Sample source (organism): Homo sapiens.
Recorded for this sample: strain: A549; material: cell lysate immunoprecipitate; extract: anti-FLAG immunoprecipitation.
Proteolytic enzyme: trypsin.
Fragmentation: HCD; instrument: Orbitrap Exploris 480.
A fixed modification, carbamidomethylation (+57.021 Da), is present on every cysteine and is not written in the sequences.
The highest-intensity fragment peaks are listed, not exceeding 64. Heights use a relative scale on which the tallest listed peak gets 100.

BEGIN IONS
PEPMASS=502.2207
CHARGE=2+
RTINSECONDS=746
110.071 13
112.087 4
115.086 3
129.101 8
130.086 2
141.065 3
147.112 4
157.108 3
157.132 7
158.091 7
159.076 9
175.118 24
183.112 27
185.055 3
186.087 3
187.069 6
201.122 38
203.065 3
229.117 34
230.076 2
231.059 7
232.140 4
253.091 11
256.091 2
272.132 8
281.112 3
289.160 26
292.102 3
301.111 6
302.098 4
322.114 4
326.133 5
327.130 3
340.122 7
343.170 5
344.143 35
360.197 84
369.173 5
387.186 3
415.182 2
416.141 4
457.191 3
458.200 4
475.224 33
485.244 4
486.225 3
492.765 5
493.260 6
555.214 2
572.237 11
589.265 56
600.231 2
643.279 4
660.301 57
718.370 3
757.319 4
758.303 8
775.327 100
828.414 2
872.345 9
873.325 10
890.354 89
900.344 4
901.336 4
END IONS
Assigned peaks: {"175.12": "y1", "232.14": "y2", "289.16": "y3", "360.20": "y4", "475.22": "y5", "589.27": "y6", "660.30": "y7", "775.33": "y8", "890.35": "y9", "229.12": "b2", "344.14": "b3", "415.18": "b4", "157.11": "y1-H2O", "158.09": "y1-NH3", "272.13": "y3-NH3", "343.17": "y4-NH3", "458.20": "y5-NH3", "572.24": "y6-NH3", "643.28": "y7-NH3", "757.32": "y8-H2O", "758.30": "y8-NH3", "872.35": "y9-H2O", "873.33": "y9-NH3", "326.13": "b3-H2O", "201.12": "a2", "387.19": "a4", "159.08": "int DA-CO", "186.09": "int AN", "187.07": "int DA", "203.07": "int DD-CO", "230.08": "int ND", "231.06": "int DD", "301.11": "int DAN", "302.10": "int DDA", "416.14": "int DDAN", "112.09": "imm R-NH3"}
Rank 1: LDDANDAGGR [99%]
Modifications: none | Molecular formula: C38H62N14O18 | Precursor mass error: -9.8 ppm | Matched intensity: 83% | Source protein: DNA topoisomerase 2-alpha (TOP2A, P11388) | Taxon: Homo sapiens | Stretches of unproven order: none